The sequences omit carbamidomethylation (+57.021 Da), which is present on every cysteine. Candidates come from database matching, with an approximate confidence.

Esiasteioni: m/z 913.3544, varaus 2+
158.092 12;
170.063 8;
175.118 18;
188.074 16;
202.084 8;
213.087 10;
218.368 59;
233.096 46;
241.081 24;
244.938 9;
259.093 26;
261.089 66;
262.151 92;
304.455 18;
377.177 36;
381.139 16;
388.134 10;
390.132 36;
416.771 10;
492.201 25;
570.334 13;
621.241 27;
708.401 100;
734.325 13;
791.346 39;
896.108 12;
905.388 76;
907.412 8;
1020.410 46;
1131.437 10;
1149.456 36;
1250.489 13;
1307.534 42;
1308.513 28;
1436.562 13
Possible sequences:
1) MEEEGTEDNGLEDDSR (99%)
Chemical formula: C69H108N20O36S; Theoretical neutral mass: 1824.6956 Da; Error: -0.7 ppm; Share of listed intensity explained: 69%; Bonds covered: 14 of 15; Species: Homo sapiens; Order not shown by the fragments: M1-E2
Matched peaks:
mz,ion
158.09,y1-NH3
175.12,y1
233.10,a2
241.08,int(EE-H2O)
259.09,int(EE)
261.09,b2
262.15,y2
377.18,y3
388.13,int(EEE)
390.13,b3
492.20,y4
621.24,y5
734.33,y6
791.35,y7
905.39,y8
1020.41,y9
1131.44,y10-H2O
1149.46,y10
1250.49,y11
1307.53,y12
1436.56,y13

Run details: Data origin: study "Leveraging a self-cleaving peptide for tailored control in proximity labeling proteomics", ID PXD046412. The biological source of the sample is Homo sapiens. Recorded for this sample: material: cells; extract: streptavidin pull-down of biotinylated proteins. Digestion of the proteins employed trypsin. MS used: Q Exactive HF. Note that fragments of known charge are reported as if singly charged.